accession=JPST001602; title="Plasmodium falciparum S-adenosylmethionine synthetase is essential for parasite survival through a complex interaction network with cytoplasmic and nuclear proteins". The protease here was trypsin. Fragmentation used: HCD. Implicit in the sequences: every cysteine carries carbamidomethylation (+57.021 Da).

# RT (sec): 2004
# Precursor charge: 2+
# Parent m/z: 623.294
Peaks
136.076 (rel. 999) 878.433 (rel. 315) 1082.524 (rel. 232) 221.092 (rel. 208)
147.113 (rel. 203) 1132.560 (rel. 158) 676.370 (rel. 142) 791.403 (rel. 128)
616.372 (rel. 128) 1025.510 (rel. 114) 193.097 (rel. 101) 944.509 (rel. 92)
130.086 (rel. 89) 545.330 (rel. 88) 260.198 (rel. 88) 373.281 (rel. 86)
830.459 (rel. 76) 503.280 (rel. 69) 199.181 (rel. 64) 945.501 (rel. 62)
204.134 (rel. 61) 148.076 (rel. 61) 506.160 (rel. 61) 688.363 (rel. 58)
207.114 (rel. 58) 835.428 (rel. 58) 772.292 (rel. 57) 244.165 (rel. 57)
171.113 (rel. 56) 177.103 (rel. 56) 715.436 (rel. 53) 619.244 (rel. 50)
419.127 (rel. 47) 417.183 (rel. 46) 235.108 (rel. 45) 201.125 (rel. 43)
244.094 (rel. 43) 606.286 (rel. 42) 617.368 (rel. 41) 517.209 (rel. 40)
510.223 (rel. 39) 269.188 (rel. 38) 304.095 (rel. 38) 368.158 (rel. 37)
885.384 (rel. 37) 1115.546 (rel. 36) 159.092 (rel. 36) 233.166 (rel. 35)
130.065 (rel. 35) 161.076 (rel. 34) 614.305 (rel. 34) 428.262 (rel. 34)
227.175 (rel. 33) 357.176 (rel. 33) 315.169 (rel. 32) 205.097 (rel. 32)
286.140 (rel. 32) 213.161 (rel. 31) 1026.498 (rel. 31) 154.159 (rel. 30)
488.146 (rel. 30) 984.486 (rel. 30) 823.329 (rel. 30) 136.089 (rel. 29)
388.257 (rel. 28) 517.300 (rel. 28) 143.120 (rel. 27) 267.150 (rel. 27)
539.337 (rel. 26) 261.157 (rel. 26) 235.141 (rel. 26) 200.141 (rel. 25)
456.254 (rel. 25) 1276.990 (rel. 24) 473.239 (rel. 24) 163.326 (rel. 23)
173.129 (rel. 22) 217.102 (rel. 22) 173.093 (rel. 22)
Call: YGFSDMGDIIK 0.99
Modifications: none; Formula: C56H84N12O18S; Theoretical neutral mass: 1244.5747 Da; Bond coverage: 9 of 10; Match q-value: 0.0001; Residues the ladder does not order: G7-D8
Peaks accounted for:
136.076 → Y immonium
878.433 → y8
1082.524 → y10
221.092 → b2
147.113 → y1
676.370 → y6
791.403 → y7
1025.510 → y9
193.097 → a2
130.086 → y1-NH3
545.330 → y5
260.198 → y2
373.281 → y3
199.181 → int II-CO
207.114 → int FS-CO
177.103 → int GF-CO
419.127 → int DMGD
417.183 → int MGDI
235.108 → int FS
304.095 → int DMG
368.158 → b3
227.175 → int II
205.097 → int GF
286.140 → int GDI
Probable co-eluting peptide: TEHGSEMLFFGNAIEGK [z=3] - y2 204.134, y5 517.300, y7 688.363, b7 772.292, y8 835.428, b8 885.384